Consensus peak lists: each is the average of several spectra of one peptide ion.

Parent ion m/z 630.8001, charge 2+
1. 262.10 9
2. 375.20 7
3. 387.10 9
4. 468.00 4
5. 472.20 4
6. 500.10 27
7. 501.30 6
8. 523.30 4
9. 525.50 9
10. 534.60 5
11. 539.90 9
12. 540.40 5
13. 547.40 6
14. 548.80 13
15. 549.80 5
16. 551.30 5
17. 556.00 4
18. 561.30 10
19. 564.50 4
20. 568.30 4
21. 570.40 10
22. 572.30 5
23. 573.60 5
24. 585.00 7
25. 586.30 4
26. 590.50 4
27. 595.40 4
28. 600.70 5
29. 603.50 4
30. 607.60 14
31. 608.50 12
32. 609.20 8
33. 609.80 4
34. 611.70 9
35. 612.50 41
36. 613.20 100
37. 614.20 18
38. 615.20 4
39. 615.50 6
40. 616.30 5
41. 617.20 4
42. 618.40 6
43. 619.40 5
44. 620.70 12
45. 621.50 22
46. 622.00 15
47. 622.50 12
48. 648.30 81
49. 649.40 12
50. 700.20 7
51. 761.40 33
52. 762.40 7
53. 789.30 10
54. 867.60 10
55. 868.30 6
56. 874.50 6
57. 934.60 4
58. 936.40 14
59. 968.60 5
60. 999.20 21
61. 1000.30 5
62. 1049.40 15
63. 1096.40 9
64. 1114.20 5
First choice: C(+39.99)NEIISWLDK
Confidence: confident, 99%
Could also be: none
Mods: cyclised carbamidomethylation on C1
Theoretical neutral mass: 1259.5856 Da
Intensity explained: 49%
Bonds covered: 6 of 9
Taxon: Rattus norvegicus
Assigned peaks: 262.10 y2, 375.20 y3, 387.10 b3, 472.20 a4, 500.10 b4, 501.30 b4 M+1, 561.30 y4, 613.20 b5, 614.20 b5 M+1, 622.00 p-H2O++, 648.30 y5, 649.40 y5 M+1, 700.20 b6, 761.40 y6, 762.40 y6 M+1, 868.30 b7-H2O, 874.50 y7, 1096.40 b9-H2O

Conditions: Organism(s): Rattus norvegicus. Fragment ions were generated by CID. Low-resolution MS/MS; allow 0.5 m/z on fragment masses.